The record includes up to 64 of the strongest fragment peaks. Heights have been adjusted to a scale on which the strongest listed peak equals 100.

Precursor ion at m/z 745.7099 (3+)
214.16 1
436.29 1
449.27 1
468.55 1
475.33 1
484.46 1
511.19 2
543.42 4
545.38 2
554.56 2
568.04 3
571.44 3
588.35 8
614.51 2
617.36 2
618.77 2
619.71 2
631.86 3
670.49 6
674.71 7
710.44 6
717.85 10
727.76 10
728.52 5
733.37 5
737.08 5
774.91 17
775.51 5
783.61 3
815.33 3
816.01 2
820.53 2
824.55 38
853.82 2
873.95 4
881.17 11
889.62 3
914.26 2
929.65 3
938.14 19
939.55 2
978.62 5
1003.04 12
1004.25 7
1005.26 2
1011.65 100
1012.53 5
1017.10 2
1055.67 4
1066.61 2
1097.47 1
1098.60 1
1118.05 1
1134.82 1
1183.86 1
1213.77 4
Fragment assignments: 568.04: y11++; 588.35: b5; 631.86: y13++; 670.49: b6-NH3; 710.44: y6; 717.85: y15++; 774.91: y16++; 783.61: b7-H2O; 824.55: y17++; 881.17: y18++; 938.14: y19++; 978.62: y9; 1011.65: y20++
Candidate: (cam)-GVFNLVNGDGAGVGNPLSEHPK
How sure: 35%
Also possible: other (65%)

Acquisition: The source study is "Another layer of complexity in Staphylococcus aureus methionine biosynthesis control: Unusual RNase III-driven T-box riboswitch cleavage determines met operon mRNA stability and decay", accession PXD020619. This sample is of Staphylococcus aureus subsp. aureus str. Newman origin. Conditions of this sample: strain: Newman; material: cells; medium: chemically defined medium without methionine; treatment: methionine addition after methionine deprivation; dose: 10 mM methionine. For digestion, trypsin was used. The fragment scans are low resolution (about ±0.5 m/z).